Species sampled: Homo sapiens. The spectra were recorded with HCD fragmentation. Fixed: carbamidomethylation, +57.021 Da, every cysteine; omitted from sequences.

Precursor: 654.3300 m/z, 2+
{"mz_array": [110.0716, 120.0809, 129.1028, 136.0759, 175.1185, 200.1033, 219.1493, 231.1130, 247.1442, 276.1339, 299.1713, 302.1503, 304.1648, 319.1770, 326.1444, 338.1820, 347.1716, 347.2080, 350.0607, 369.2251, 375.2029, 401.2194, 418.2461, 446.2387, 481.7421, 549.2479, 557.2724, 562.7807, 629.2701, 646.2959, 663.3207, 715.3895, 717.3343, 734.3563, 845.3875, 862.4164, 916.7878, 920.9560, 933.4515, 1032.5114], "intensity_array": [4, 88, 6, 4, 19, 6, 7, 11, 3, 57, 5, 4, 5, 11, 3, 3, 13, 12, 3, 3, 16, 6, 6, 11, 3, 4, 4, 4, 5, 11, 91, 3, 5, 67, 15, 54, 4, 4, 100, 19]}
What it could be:
- AGFVAQAPNNYR - 99%
Precursor mass error: +2.8 ppm; Matched intensity: 87%; Bonds covered: 7 of 11; Protein: Ribitol 5-phosphate transferase FKRP (FKRP, Q9H9S5); Order not shown by the fragments: A1-F3, P8-N10
What each peak is:
m/z 933.45: y(8)+
m/z 663.32: y(5)+
m/z 120.08: immonium F
m/z 734.36: y(6)+
m/z 276.13: b(3)+
m/z 862.42: y(7)+
m/z 1032.51: y(9)+
m/z 175.12: y(1)+
m/z 375.20: b(4)+
m/z 845.39: y(7)-NH3+
m/z 347.21: a(4)+
m/z 446.24: b(5)+
m/z 646.30: y(5)-NH3+
m/z 219.15: internal FV-CO
m/z 418.25: a(5)+
m/z 200.10: internal AQ
m/z 299.17: internal VAQ
m/z 304.16: internal GFV
m/z 717.33: y(6)-NH3+
m/z 557.27: b(6)-NH3+
m/z 136.08: immonium Y
m/z 326.14: internal PNN
m/z 338.18: y(2)+
m/z 247.14: internal FV